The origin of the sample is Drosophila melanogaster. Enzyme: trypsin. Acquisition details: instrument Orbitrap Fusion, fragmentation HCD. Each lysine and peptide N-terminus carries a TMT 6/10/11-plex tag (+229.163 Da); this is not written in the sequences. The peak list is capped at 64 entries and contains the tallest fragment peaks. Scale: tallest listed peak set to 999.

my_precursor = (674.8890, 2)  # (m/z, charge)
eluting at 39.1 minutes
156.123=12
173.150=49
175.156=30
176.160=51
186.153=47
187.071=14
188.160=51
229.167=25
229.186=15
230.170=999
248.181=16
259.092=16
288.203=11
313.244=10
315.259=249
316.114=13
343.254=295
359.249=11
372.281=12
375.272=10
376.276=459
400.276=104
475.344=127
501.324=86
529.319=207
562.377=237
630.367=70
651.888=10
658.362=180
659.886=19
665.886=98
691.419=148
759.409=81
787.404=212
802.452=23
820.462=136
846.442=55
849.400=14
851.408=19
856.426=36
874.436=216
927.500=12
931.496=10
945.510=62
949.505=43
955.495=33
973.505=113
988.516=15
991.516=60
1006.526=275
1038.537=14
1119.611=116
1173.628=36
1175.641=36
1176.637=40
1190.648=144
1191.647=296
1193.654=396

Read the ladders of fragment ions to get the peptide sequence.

From precursor m/z 674.8890 and charge 2+, the neutral mass comes to 1347.763 Da.

The y series goes from the C-terminus, and its starting value is water plus a proton (19.018):
y1 376.276: +357.258 = K(+229.16)
y2 475.344: +99.068 = V
y3 562.377: +87.033 = S
y4 691.419: +129.042 = E
y5 820.462: +129.043 = E
y6 949.505: +129.043 = E
y7 1006.526: +57.021 = G
Interval from the last y ion to the full peptide (MH+): 342.24 = L/I with the terminal +229.16

b ladder, starting at 1.007 for a proton, read from the N-terminus:
b1 343.254: +342.247 = L/I with the terminal +229.16
b2 400.276: +57.022 = G
b3 529.319: +129.043 = E
b4 658.362: +129.043 = E
b5 787.404: +129.042 = E
b6 874.436: +87.032 = S
b7 973.505: +99.069 = V
Remainder from the last b ion to MH+ minus water: 357.26 = K(+229.16)

LGEEESVK is the matched peptide, and its calculated mass is 1347.765 Da. The masses do not tell L from I, so that choice is not read from the ladders.

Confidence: secure
Fragment matches:
187.071 internal-GE
230.170 cleaved tag
259.092 internal-EE
315.259 a(1)
316.114 internal-GEE
343.254 b(1)
359.249 y(1)-NH3
372.281 a(2)
376.276 y(1)
400.276 b(2)
475.344 y(2)
501.324 a(3)
529.319 b(3)
562.377 y(3)
630.367 a(4)
658.362 b(4)
665.886 prec-H2O^2
691.419 y(4)
759.409 a(5)
787.404 b(5)
802.452 y(5)-H2O
820.462 y(5)
846.442 a(6)
856.426 b(6)-H2O
874.436 b(6)
931.496 y(6)-H2O
945.510 a(7)
949.505 y(6)
955.495 b(7)-H2O
973.505 b(7)
988.516 y(7)-H2O
1006.526 y(7)